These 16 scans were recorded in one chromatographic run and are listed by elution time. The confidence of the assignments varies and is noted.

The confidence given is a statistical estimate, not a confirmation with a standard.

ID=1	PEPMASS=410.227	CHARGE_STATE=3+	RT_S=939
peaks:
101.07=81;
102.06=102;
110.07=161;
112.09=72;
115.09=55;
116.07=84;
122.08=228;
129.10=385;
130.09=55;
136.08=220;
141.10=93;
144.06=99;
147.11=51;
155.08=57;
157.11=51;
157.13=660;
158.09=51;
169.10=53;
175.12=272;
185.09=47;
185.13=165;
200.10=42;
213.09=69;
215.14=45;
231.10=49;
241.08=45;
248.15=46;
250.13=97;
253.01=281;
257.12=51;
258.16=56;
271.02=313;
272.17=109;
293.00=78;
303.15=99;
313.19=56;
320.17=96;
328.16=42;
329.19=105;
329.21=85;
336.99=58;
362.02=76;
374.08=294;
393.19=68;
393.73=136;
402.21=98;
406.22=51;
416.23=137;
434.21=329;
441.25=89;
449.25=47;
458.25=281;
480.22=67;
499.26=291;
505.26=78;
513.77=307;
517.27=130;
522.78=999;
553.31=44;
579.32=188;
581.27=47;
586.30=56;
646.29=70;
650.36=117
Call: ALEEETKRPR
How sure: 0.99
Precursor neutral mass: 1227.659 Da
Order taken from the database: T6-R8
Peaks accounted for:
- y1, 175.12
- y2, 272.17
- y5 2+, 329.21
- y6 2+, 393.73
- y7 2+, 458.25
- y8 2+, 522.78
- y9 2+, 579.32
- b2, 185.13
- y1-H2O, 157.11
- y1-NH3, 158.09
- y7-H2O 2+, 449.25
- y8-H2O 2+, 513.77
- a2, 157.13
- immonium E, 102.06
- immonium R-NH3, 112.09

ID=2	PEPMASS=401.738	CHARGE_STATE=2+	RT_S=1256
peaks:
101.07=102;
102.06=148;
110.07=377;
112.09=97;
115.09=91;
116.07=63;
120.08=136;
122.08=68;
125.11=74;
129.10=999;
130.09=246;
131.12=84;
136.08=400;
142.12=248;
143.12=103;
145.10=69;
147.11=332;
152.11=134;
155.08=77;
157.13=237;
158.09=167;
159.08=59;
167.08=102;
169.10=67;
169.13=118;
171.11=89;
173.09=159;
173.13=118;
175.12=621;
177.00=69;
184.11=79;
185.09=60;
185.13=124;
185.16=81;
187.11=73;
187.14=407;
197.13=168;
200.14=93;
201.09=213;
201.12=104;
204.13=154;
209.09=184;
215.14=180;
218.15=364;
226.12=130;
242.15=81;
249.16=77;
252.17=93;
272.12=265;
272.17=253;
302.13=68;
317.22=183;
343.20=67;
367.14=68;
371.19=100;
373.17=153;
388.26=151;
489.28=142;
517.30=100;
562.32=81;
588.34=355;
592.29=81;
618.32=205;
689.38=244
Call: LTAEAVAK
How sure: 0.99
Precursor neutral mass: 801.461 Da
Order taken from the database: none
Peaks accounted for:
- y1, 147.11
- y2, 218.15
- y3, 317.22
- y4, 388.26
- y5, 517.30
- y6, 588.34
- y7, 689.38
- b2, 215.14
- y1-H2O, 129.10
- y1-NH3, 130.09
- y2-H2O, 200.14
- y2-NH3, 201.12
- b2-H2O, 197.13
- a2, 187.14
- AVA internal, 242.15
- AEA internal, 272.12
- TAE internal, 302.13
- AEAV internal, 371.19
- TAEA internal, 373.17
- immonium E, 102.06

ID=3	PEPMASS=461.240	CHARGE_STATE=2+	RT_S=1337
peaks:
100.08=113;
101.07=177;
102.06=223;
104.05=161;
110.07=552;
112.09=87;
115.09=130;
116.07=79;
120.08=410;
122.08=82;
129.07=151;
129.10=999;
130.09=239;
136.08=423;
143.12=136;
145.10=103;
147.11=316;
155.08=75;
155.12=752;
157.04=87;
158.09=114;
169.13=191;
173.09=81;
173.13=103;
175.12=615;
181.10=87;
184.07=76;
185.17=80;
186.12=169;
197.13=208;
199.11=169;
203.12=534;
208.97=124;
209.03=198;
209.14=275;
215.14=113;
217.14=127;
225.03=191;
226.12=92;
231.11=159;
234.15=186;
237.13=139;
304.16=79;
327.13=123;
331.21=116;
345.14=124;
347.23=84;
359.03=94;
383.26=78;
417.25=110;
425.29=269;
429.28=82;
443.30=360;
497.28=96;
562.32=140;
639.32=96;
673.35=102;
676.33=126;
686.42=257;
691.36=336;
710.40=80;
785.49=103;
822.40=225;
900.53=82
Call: VMETNLSK
How sure: 0.95
Precursor neutral mass: 920.465 Da
Order taken from the database: T4-N5
Peaks accounted for:
- y1, 147.11
- y2, 234.15
- y3, 347.23
- y5, 562.32
- y6, 691.36
- y7, 822.40
- b2, 231.11
- y1-H2O, 129.10
- y1-NH3, 130.09
- y6-H2O, 673.35
- a2, 203.12
- immonium E, 102.06
- immonium M, 104.05

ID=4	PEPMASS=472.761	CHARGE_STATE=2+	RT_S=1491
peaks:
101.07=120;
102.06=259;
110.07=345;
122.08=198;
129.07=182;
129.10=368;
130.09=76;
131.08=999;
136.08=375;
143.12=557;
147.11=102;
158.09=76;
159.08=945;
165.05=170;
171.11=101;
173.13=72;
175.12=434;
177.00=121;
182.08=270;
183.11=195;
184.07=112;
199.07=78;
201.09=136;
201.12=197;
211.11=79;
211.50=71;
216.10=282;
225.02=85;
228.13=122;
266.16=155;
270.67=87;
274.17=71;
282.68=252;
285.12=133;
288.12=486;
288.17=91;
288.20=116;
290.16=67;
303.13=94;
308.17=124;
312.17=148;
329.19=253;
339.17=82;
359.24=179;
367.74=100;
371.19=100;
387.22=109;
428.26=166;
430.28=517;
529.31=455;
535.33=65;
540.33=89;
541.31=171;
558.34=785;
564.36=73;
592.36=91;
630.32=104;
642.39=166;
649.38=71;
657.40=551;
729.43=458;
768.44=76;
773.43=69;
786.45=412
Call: TNSLTVGPR
How sure: 0.95
Precursor neutral mass: 943.507 Da
Order taken from the database: T1-N2, G7-P8
Peaks accounted for:
- y1, 175.12
- y3, 329.19
- y4, 428.26
- y5, 529.31
- y6, 642.39
- y7, 729.43
- b2, 216.10
- b3, 303.13
- y1-NH3, 158.09
- y3-NH3, 312.17
- b2-NH3, 199.07
- b3-H2O, 285.12
Apparently also in the isolation window: SAEVQAALR, 2+, precursor 472.76. Ions: b2 159.08, b3 288.12, y2 288.20, y3 359.24, y4 430.28, y5 558.34, y6 657.40, y7 786.45

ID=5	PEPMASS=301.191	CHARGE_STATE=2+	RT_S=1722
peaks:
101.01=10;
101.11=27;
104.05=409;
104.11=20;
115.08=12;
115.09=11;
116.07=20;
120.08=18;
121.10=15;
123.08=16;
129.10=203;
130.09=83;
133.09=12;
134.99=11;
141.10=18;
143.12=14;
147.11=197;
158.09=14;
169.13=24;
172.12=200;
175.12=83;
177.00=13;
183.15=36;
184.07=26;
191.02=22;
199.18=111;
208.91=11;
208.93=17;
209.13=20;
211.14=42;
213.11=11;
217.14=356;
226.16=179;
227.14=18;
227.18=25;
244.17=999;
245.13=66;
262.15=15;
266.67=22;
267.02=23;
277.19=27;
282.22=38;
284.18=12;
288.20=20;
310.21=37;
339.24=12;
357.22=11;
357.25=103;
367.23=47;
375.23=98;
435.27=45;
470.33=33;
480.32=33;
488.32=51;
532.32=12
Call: none found
Precursor neutral mass: 600.367 Da

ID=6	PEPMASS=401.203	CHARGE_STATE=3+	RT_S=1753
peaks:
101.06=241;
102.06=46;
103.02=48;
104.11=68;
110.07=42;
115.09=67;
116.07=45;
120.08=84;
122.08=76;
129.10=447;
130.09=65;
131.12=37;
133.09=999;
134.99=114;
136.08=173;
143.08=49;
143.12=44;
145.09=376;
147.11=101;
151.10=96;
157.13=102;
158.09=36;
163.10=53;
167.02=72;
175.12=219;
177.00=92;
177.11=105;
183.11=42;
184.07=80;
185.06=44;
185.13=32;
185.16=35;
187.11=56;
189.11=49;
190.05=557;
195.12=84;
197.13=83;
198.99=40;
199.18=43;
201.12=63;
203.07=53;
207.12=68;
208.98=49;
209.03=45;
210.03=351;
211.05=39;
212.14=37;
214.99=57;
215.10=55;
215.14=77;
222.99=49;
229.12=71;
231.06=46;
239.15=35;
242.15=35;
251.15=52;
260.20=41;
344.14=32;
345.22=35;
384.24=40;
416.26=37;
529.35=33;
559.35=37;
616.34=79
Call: unassigned
Precursor neutral mass: 1200.587 Da

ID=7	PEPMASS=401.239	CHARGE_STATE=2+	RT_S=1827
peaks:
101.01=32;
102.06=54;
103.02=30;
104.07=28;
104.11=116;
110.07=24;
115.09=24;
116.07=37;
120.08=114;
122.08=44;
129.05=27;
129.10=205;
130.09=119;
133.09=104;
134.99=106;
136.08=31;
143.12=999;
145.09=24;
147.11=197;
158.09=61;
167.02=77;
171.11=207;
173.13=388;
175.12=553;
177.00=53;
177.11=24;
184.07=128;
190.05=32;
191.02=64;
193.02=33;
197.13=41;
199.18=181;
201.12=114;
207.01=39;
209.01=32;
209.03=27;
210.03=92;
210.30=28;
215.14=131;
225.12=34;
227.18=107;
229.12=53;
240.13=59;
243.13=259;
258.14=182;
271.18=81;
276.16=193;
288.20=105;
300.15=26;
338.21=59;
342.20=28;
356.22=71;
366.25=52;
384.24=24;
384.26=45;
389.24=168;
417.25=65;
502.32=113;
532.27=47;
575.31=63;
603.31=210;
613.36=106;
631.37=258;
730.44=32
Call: AVELLEK
How sure: 0.95
Precursor neutral mass: 800.463 Da
Order taken from the database: none
Peaks accounted for:
- y1, 147.11
- y2, 276.16
- y3, 389.24
- y4, 502.32
- y5, 631.37
- y6, 730.44
- b2, 171.11
- b3, 300.15
- y1-H2O, 129.10
- y1-NH3, 130.09
- y2-H2O, 258.14
- y5-H2O, 613.36
- a2, 143.12
- ELL-H2O internal, 338.21
- VEL internal, 342.20
- ELL internal, 356.22
- immonium E, 102.06

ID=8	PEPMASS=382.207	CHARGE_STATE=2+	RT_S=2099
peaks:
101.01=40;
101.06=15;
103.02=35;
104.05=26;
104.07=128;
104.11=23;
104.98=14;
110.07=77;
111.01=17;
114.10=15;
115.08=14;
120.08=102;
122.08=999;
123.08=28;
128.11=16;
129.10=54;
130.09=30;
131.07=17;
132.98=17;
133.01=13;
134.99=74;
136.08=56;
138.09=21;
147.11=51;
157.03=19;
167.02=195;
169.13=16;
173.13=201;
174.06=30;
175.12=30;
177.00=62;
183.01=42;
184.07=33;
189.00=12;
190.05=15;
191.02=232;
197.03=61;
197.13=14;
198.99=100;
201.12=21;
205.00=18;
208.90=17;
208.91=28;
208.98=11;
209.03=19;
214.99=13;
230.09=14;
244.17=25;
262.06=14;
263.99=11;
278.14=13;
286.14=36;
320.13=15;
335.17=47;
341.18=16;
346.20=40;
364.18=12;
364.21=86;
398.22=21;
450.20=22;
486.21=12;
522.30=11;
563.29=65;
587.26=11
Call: SILDGMK
How sure: 0.65
Could also be: anything else, 0.35
Precursor neutral mass: 762.399 Da
Peaks accounted for:
- y1, 147.11
- y3, 335.17
- y4, 450.20
- y5, 563.29
- b2, 201.12
- y1-H2O, 129.10
- y1-NH3, 130.09
- a2, 173.13
- immonium M, 104.05

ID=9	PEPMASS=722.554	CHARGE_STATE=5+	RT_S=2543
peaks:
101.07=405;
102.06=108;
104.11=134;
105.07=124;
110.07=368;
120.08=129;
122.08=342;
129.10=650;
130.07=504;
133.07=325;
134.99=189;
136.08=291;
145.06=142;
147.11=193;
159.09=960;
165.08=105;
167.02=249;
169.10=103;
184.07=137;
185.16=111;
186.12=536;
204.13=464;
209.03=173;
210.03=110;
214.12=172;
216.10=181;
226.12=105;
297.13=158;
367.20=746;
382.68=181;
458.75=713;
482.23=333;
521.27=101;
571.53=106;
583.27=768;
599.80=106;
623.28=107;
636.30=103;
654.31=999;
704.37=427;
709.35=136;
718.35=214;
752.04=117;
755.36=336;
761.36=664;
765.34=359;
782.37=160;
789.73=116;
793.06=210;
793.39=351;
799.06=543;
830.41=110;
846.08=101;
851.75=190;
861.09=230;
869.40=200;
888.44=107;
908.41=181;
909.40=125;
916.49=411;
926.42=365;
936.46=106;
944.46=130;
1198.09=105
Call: unknown
Precursor neutral mass: 3607.734 Da

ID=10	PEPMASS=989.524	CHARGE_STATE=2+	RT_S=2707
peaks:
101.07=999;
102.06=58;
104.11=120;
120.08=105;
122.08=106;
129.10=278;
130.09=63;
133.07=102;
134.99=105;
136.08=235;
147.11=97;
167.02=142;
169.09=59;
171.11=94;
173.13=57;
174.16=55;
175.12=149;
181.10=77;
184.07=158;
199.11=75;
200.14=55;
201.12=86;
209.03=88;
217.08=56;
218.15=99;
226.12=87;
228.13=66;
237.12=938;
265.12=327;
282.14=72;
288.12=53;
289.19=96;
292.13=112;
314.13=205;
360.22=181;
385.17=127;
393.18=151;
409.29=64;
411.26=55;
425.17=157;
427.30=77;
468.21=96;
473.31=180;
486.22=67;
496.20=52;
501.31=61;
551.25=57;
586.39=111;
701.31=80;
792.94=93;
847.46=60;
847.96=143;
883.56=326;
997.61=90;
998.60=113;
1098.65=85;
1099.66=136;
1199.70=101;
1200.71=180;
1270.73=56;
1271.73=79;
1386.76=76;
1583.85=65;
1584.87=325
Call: no reliable match
Precursor neutral mass: 1977.033 Da

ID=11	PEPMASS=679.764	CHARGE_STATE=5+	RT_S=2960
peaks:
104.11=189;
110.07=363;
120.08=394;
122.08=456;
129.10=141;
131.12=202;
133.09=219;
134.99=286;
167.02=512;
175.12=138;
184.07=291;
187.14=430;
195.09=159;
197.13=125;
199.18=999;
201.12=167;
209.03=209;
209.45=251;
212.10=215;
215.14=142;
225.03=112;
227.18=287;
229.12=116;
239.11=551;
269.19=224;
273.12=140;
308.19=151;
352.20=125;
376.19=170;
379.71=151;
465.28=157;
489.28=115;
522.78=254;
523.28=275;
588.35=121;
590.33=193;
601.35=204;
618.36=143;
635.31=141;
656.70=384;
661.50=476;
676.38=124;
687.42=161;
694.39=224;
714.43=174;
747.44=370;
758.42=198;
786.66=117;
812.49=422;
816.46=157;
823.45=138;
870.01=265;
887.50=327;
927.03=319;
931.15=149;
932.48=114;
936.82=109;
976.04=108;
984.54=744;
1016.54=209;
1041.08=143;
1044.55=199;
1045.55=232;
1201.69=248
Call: unknown
Precursor neutral mass: 3393.784 Da
Seems to contain ions of: ASNAEAEVQALTR, 2+, precursor 680.35. Ions: y1 175.12, b3 273.12, y5 588.35, y6 687.42, y7 816.46, y8 887.50, y9 1016.54

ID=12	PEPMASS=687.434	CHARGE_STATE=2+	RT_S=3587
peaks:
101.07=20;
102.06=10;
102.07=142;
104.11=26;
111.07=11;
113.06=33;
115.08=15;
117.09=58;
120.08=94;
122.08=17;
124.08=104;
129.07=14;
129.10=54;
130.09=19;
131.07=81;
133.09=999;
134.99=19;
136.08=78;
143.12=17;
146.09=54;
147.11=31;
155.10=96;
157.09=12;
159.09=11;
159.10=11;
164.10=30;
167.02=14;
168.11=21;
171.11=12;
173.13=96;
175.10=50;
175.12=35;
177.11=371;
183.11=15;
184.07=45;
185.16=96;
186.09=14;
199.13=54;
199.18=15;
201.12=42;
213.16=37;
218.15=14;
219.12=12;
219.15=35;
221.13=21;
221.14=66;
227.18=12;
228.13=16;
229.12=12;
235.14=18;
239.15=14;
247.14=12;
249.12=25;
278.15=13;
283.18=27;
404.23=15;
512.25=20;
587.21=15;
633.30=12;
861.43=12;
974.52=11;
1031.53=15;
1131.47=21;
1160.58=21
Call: none found
Precursor neutral mass: 1372.853 Da

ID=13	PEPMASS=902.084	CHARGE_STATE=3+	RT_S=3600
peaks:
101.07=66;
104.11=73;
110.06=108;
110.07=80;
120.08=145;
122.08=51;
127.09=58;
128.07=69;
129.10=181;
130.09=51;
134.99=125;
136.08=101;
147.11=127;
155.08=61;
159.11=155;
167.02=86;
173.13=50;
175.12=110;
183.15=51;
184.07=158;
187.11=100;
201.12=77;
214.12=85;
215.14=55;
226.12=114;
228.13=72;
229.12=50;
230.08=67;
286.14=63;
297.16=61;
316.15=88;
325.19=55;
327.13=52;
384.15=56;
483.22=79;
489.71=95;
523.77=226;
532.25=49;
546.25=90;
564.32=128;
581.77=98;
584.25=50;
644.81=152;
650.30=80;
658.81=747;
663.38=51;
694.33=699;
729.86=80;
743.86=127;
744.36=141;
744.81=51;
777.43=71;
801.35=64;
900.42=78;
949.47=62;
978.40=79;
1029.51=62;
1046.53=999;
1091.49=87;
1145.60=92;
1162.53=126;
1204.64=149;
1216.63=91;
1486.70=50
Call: TPSSTSELPKNELDNLM(ox)PSDDNQR
How sure: 0.30
Could also be: anything else, 0.70
Precursor neutral mass: 2703.230 Da
Peaks accounted for:
- y1, 175.12
- y4, 532.25
- y8, 978.40
- y8 2+, 489.71
- y9, 1091.49
- y9 2+, 546.25
- b3, 286.14
- b9, 900.42
- b19 2+, 1029.51
- immonium Q, 101.07

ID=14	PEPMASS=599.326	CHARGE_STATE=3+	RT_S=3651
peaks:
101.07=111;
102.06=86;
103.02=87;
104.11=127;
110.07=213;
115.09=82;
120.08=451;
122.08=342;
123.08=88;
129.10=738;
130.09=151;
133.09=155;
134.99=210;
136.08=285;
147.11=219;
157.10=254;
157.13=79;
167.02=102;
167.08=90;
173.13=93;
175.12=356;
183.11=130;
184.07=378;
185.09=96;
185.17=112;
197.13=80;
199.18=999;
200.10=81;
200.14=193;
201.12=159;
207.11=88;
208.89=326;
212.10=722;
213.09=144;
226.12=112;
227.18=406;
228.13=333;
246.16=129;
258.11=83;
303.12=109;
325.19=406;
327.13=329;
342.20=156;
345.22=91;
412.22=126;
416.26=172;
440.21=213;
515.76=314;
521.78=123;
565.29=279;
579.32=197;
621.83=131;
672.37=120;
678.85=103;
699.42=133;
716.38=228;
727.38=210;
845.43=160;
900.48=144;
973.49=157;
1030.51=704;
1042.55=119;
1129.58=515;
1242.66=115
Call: not identified
Precursor neutral mass: 1794.956 Da

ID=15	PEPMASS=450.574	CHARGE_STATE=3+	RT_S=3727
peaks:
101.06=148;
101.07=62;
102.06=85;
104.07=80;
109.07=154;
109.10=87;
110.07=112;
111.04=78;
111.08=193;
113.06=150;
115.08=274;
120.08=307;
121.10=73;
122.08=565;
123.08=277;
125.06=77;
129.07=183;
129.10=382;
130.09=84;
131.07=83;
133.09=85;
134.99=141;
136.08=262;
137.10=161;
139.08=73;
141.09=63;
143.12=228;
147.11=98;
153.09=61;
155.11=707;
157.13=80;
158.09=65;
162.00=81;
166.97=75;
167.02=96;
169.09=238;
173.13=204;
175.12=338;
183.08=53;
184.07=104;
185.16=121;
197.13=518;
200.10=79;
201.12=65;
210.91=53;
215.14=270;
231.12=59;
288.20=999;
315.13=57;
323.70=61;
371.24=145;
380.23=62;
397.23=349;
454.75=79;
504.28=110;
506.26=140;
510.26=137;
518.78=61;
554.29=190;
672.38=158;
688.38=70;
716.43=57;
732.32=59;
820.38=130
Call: not identified
Precursor neutral mass: 1348.700 Da

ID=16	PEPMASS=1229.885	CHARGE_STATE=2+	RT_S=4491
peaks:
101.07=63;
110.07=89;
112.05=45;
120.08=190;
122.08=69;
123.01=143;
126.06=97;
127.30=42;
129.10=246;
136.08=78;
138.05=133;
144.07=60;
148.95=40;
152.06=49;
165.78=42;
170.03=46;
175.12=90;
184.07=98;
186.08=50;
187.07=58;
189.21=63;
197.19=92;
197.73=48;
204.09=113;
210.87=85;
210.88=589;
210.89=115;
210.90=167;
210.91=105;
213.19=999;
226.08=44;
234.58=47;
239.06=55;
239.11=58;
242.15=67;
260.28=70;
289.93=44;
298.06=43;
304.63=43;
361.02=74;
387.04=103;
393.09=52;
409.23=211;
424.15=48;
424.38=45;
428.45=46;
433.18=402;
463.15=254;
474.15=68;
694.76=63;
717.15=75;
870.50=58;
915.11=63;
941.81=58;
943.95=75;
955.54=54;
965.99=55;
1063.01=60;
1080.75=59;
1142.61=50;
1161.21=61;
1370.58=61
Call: no confident match
Precursor neutral mass: 2457.755 Da

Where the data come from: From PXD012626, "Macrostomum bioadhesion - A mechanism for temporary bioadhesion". The origin of the sample is Macrostomum lignano. Sample details: strain: DV1. Digest: trypsin. Setup: Q Exactive, HCD.